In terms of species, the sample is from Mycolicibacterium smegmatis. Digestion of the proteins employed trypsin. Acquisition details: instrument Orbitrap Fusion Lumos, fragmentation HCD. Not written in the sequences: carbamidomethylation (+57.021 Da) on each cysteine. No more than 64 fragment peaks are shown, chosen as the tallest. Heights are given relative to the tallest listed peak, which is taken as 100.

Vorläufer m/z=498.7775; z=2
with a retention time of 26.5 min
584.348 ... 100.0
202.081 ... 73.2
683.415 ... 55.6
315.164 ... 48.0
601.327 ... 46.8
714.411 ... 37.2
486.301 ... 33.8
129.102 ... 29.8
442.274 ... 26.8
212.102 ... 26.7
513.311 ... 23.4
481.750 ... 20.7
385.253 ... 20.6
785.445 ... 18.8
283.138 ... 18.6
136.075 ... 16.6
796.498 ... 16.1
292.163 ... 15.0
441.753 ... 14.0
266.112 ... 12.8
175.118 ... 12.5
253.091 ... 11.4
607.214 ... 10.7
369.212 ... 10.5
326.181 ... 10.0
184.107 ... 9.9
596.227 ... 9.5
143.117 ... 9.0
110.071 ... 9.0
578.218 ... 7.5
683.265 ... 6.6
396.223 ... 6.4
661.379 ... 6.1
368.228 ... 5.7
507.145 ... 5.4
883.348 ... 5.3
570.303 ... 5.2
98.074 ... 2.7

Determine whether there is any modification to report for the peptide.
No, none.

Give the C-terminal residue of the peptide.
Arginine (R)

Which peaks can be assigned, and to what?
* 175.118 = y1
* 184.107 = a2
* 212.102 = b2
* 266.112 = b3-NH3
* 283.138 = b3
* 292.163 = y5-H2O 2+
* 368.228 = y3-NH3
* 385.253 = y3
* 396.223 = b4
* 441.753 = y8 2+
* 486.301 = y4
* 601.327 = y5
* 714.411 = y6
* 785.445 = y7

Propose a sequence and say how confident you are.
{"NPAIDTPLR": "99%"}
Likely interfering peptide: SNLVAAGPIR, charge 2, m/z 499.29; its peaks: b2 202.081, b3 315.164, y4 442.274, y5 513.311, y6 584.348, y7 683.415, y8 796.498